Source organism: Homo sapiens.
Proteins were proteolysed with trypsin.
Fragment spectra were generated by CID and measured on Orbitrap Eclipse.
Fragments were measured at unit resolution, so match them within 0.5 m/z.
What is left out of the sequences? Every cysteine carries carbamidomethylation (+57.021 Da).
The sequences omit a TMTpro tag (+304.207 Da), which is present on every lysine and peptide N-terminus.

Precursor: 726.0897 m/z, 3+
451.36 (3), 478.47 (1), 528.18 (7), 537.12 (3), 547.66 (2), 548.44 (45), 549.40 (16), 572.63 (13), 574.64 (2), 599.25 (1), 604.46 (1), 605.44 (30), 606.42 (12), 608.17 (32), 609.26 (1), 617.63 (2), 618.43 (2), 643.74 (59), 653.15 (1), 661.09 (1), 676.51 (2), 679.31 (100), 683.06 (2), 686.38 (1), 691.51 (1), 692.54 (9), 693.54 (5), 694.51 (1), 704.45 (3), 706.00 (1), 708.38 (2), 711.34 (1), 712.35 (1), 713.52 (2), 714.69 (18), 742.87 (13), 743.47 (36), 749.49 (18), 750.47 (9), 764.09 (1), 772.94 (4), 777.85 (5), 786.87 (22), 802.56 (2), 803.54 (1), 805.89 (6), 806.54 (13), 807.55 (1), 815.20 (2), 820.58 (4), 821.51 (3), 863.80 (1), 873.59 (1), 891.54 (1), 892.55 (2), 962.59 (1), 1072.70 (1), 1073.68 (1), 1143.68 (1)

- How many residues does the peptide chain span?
  Residues: 19.

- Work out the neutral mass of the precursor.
  The m/z less the proton mass (1.00728), all multiplied by 3, is 2175.247 Da.

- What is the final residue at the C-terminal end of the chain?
  Lysine, i.e. K.

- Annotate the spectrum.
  [(451.36, "y1 +K"), (548.44, "y2 +P"), (605.44, "y3 +G"), (692.54, "y4 +S"), (749.49, "y5 +G"), (820.58, "y6 +A"), (704.45, "b5"), (537.12, "b9^2+"), (572.63, "b10^2+ +A"), (608.17, "b11^2+ +A"), (643.74, "b12^2+ +A"), (679.31, "b13^2+ +A"), (714.69, "b14^2+ +A"), (742.87, "b15^2+ +G"), (786.87, "b16^2+ +S"), (802.56, "y6-H2O"), (549.40, "y2 isotope"), (606.42, "y3 isotope"), (693.54, "y4 isotope"), (750.47, "y5 isotope"), (803.54, "y6-H2O isotope")]

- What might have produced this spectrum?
  LAGASPATVAAAAAGSGPK
Certainty: 0.99

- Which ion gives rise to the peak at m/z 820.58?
  That peak, m/z 820.58, is y6: the last 6 residues (AGSGPK), charge 1+.

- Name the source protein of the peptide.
  Isoform 2 of Protein flightless-1 homolog (FLII, Q13045-2), residues 348 to 366.